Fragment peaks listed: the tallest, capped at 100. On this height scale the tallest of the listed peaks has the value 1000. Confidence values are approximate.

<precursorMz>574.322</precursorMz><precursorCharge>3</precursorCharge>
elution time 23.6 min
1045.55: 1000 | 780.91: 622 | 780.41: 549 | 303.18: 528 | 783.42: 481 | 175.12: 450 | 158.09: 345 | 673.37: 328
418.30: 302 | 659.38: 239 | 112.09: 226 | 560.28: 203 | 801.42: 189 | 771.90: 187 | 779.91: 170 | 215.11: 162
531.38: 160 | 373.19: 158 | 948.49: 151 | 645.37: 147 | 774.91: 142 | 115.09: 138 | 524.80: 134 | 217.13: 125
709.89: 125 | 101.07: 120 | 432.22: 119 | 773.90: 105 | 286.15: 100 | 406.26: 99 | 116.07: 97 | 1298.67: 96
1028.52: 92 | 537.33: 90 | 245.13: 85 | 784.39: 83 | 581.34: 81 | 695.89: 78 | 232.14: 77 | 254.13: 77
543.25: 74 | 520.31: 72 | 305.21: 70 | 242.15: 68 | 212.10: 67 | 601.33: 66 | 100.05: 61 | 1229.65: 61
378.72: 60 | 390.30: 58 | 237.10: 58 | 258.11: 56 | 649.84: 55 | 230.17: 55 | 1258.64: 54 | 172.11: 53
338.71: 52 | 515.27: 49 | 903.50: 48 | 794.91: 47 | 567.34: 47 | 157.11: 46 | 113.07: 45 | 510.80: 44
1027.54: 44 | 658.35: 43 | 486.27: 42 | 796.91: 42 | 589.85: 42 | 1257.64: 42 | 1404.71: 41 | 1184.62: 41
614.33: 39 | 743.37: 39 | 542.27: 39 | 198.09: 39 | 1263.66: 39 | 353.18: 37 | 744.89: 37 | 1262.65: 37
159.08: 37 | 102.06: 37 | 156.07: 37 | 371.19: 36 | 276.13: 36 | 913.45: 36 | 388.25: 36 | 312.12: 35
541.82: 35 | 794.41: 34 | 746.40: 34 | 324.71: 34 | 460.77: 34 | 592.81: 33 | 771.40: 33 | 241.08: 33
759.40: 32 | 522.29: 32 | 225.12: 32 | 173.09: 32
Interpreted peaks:
175.12 y1 +R
232.14 y2 +G
303.18 y3 +A
432.22 y4 +E
560.28 y5 +Q
673.37 y6 +L
801.42 y7 +Q
948.49 y8 +F
1045.55 y9 +P
601.33 y10²⁺ +R
658.35 y11²⁺ +N
406.26 b1 +[TMTpro]-T
520.31 b2 +N
338.71 b3²⁺ +R
460.77 b5²⁺ +PF
524.80 b6²⁺ +Q
581.34 b7²⁺ +L
645.37 b8²⁺ +Q
709.89 b9²⁺ +E
157.11 y1-H2O
158.09 y1-NH3
215.11 y2-NH3
286.15 y3-NH3
542.27 y5-H2O
543.25 y5-NH3
783.42 y7-H2O
784.39 y7-NH3
1027.54 y9-H2O
1028.52 y9-NH3
1184.62 y10-NH3
592.81 y10-NH3²⁺
1298.67 y11-NH3
649.84 y11-NH3²⁺
659.38 b3-NH3
378.72 b4-NH3²⁺
903.50 b5-NH3
217.13 int. PF-CO
242.15 int. QL
245.13 int. PF
258.11 int. QE
276.13 int. FQ
353.18 int. LQE-H2O
371.19 int. LQE
373.19 int. PFQ
486.27 int. PFQL
515.27 int. NRPF
614.33 int. PFQLQ
743.37 int. PFQLQE
101.07 immonium Q
102.06 immonium E
112.09 immonium R-NH3
305.21 intact tag
Best hit: [TMTpro]-TNRPFQLQEAGR, probability 99%
Theoretical neutral mass: 1719.9341 Da
Cleavages seen: 11 of 11
Protein match: ADP-ribosylhydrolase like 1 (Adprhl1, A0A0N4SVK8)
Position in protein: 411-422
Species: Mus musculus
Precursor neutral mass: 1719.944 Da

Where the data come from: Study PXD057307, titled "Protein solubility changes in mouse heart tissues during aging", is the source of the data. The origin of the sample is Mus musculus. Experimental condition: material: heart tissue; fraction: 40. Digestion of the proteins employed trypsin. Fragment spectra were generated by HCD and measured on Q Exactive HF.